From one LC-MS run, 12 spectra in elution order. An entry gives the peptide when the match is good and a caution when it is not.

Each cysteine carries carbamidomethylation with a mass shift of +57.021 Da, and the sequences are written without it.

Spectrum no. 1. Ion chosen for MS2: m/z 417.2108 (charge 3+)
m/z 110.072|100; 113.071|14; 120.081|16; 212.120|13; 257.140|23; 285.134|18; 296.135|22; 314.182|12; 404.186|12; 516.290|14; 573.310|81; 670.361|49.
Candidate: GTHFHPGANVGR
Estimated confidence: probable, 90%
Identified fragments: 110.072 immonium H, 120.081 immonium F, 257.140 int. HF-CO, 285.134 int. HF, 296.135 b3, 314.182 y3-NH3, 516.290 y5, 573.310 y6, 670.361 y7

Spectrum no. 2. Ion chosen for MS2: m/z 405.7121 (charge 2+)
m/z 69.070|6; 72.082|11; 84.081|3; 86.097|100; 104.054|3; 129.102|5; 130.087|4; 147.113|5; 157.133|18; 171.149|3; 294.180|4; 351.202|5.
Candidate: IAGSMGFK
Estimated confidence: probable, 90%
Identified fragments: 84.081 immonium K-NH3, 86.097 immonium L/I, 104.054 immonium M, 129.102 y1-H2O, 130.087 y1-NH3, 147.113 y1, 157.133 a2, 294.180 y2, 351.202 y3

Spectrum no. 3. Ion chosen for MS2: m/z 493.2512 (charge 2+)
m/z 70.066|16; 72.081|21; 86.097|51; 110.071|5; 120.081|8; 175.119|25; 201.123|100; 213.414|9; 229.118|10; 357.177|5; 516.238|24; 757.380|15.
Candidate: DIAGLPEDR
Estimated confidence: secure, 99%
Identified fragments: 70.066 immonium P, 86.097 immonium L/I, 175.119 y1, 201.123 a2, 229.118 b2, 357.177 b4, 516.238 y4, 757.380 y7

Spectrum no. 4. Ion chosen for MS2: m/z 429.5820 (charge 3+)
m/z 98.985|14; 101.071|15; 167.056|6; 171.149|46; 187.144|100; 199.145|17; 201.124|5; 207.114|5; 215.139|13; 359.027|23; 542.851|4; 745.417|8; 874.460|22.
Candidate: TIVVEVEDRVK
Estimated confidence: probable, 90%
Identified fragments: 171.149 int. VV-CO, 187.144 a2, 199.145 int. VV, 215.139 b2, 745.417 y6, 874.460 y7

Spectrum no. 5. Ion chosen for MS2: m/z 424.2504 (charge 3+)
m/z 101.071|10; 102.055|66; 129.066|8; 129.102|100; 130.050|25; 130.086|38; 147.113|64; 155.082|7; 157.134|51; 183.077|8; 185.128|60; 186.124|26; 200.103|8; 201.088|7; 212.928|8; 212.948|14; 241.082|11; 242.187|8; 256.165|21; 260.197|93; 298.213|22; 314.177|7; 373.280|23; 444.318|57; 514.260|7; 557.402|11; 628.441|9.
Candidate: GKQAEEALAILK
Estimated confidence: secure, 99%
Identified fragments: 101.071 immonium Q, 102.055 immonium E, 129.102 y1-H2O, 130.086 y1-NH3, 147.113 y1, 157.134 int. AL-CO, 183.077 int. AE-H2O, 185.128 int. AL, 186.124 b2, 200.103 int. QA, 201.088 int. AE, 242.187 y2-H2O, 256.165 int. ALA, 260.197 y2, 298.213 int. LAI, 373.280 y3, 444.318 y4, 514.260 b5, 557.402 y5, 628.441 y6

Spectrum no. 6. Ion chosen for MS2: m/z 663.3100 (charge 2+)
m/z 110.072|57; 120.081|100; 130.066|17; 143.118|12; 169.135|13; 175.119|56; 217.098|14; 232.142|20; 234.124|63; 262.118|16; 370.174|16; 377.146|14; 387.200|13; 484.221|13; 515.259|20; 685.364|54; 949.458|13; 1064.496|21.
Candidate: NFDTYGLGAPDR
Estimated confidence: secure, 99%
Identified fragments: 120.081 immonium F, 175.119 y1, 234.124 a2, 262.118 b2, 370.174 y3-NH3, 377.146 b3, 387.200 y3, 515.259 y5, 685.364 y7, 1064.496 y10

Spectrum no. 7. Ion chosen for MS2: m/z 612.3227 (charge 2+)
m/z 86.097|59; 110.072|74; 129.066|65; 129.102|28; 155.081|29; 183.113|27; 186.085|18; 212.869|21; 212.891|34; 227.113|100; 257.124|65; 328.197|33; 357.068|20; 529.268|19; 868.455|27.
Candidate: AGAGVTLNEALHA
Estimated confidence: probable, 90%
Identified fragments: 86.097 immonium L/I, 110.072 immonium H, 129.066 b2, 186.085 int. GAG, 227.113 y2, 257.124 b4, 868.455 y8

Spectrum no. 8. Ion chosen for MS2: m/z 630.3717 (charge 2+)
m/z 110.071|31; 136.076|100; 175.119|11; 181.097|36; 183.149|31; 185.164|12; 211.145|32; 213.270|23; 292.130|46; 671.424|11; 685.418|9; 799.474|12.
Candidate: YQIVAPIVTQK
Estimated confidence: uncertain, 60%
Competing matches: none of these, uncertain, 40%
Identified fragments: 136.076 immonium Y, 183.149 int. PI-CO, 211.145 int. PI, 292.130 b2, 685.418 y6

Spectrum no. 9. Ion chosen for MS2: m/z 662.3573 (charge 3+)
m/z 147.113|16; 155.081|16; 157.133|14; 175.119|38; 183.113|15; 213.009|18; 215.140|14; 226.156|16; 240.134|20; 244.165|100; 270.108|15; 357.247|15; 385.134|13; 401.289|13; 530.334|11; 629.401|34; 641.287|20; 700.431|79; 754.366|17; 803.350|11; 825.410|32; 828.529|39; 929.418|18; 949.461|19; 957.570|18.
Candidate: KALEEADGDVEKAVEILR
Estimated confidence: probable, 90%
Identified fragments: 175.119 y1, 183.113 b2-NH3, 401.289 y3, 530.334 y4, 629.401 y5, 700.431 y6, 828.529 y7, 929.418 b9, 957.570 y8
Probably co-isolated: TSTHVDLALPGDDAYALPK/3 at m/z 662.01, with 147.113 y1, 244.165 y2, 357.247 y3, 641.287 b6, 825.410 b8, 949.461 y9

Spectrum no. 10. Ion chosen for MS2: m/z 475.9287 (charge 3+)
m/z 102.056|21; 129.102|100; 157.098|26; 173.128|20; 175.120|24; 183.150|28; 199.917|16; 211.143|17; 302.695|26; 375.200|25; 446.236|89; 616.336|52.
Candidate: GVTPLAAAEGLAAER
Estimated confidence: probable, 90%
Identified fragments: 102.056 immonium E, 129.102 a2, 157.098 b2, 175.120 y1, 183.150 int. PL-CO, 211.143 int. PL, 375.200 y3, 446.236 y4, 616.336 y6

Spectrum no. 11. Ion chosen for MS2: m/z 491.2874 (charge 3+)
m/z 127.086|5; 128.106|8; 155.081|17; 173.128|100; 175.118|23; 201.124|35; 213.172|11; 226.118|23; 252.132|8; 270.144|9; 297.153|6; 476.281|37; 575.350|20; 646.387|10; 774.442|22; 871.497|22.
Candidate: SLLSSIPGAAVTSIR
Estimated confidence: secure, 99%
Identified fragments: 127.086 int. PG-CO, 155.081 int. PG, 173.128 a2, 175.118 y1, 201.124 b2, 226.118 int. PGA, 297.153 int. PGAA, 476.281 y4, 575.350 y5, 646.387 y6, 774.442 y8, 871.497 y9

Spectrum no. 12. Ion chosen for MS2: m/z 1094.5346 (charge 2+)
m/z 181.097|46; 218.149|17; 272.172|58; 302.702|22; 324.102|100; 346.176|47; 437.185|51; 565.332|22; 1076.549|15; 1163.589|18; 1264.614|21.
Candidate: YCLITSWTSGPELDAYIAK
Estimated confidence: probable, 90%
Identified fragments: 218.149 y2, 324.102 b2, 437.185 b3, 565.332 y5, 1076.549 y10, 1163.589 y11

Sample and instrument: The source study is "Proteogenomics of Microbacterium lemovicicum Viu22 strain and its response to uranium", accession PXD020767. The sample under study is from Microbacterium sp. LEw-1055. Sample conditions: strain: Viu22. Proteins were subjected to digestion with trypsin. Spectrometer: Q Exactive HF.